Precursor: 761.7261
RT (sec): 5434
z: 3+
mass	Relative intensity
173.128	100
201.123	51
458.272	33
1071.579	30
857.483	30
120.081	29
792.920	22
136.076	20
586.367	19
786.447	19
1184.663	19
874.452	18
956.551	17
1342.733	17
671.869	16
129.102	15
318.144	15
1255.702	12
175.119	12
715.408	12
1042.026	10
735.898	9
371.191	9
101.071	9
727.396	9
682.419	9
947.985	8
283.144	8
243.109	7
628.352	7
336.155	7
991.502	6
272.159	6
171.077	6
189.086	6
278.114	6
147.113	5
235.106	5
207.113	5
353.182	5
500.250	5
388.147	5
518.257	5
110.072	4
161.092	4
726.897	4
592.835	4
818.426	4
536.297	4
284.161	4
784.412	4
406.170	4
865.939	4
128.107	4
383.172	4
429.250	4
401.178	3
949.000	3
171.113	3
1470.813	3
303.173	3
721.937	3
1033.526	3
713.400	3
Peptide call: TVTSFYNQSAIDVAAEKPSVR
Estimated confidence: 99%
Modifications: none | Elemental formula: C100H159N27O34 | Monoisotopic mass: 2282.1543 Da | Precursor error: +1.0 ppm | Matched intensity: 87% | Bond coverage: 17 of 20 | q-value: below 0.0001 | Taxon: Mus musculus
Assignments: 101.071: Q immonium, 120.081: F immonium, 136.076: Y immonium, 161.092: internal TS-CO, 171.077: internal TS-H2O, 171.113: internal VA, 173.128: a2, 175.119: y1, 189.086: internal TS, 201.123: b2, 207.113: internal SF-CO, 235.106: internal SF, 243.109: internal NQ, 272.159: internal SAI, 278.114: internal YN, 284.161: b3-H2O, 318.144: internal TSF-H2O, 336.155: internal TSF, 371.191: b4-H2O, 401.178: internal NQSA, 406.170: internal YNQ, 429.250: y8²⁺, 458.272: y4, 518.257: b5-H2O, 536.297: y10²⁺, 586.367: y5, 592.835: y11²⁺, 628.352: y12²⁺, 671.869: y13²⁺, 715.408: y6, 726.897: y14-H2O²⁺, 735.898: y14²⁺, 784.412: y15-NH3²⁺, 786.447: y7, 792.920: y15²⁺, 857.483: y8, 865.939: y16-NH3²⁺, 874.452: y16²⁺, 947.985: y17²⁺, 956.551: y9, 991.502: y18²⁺, 1042.026: y19²⁺, 1071.579: y10, 1184.663: y11, 1255.702: y12, 1342.733: y13

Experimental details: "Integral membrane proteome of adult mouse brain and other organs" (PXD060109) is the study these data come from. The sample under study is from Mus musculus. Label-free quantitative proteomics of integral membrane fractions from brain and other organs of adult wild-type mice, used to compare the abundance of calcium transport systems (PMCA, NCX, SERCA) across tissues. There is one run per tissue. Recorded for this sample: genotype: wild type; material: skeletal muscle; extract: integral membrane fraction (carbonate-extracted); time: adult. Digestion: trypsin.